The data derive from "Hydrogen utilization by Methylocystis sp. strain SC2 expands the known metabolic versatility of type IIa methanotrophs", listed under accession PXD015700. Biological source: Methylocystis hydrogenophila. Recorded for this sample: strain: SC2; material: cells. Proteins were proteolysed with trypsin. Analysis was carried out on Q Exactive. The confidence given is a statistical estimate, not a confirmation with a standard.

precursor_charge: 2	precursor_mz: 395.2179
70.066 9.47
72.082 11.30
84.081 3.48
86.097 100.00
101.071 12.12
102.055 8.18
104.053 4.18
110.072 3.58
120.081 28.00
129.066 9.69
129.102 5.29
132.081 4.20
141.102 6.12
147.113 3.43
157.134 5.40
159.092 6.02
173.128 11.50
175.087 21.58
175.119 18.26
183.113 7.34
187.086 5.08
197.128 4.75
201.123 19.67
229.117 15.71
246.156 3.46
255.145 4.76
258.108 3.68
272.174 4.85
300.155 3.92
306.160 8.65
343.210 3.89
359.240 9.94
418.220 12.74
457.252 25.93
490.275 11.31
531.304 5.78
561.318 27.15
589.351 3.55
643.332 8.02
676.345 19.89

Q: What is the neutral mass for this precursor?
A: Using (m/z − 1.00728) × 2, the mass is 788.421 Da.

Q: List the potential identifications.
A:
1) LDAMLAR (near certain, 99%)

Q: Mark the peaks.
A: 175.119 -> y1, 246.156 -> y2, 359.240 -> y3, 561.318 -> y5, 676.345 -> y6, 229.117 -> b2, 300.155 -> b3, 201.123 -> a2, 86.097 -> immonium L/I, 104.053 -> immonium M

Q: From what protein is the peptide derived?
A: 3'-5' exonuclease (rnd1, A0A9W6GWV3, Methylocystis echinoides), residues 164 to 170 (other genes whose proteins hold it: 1).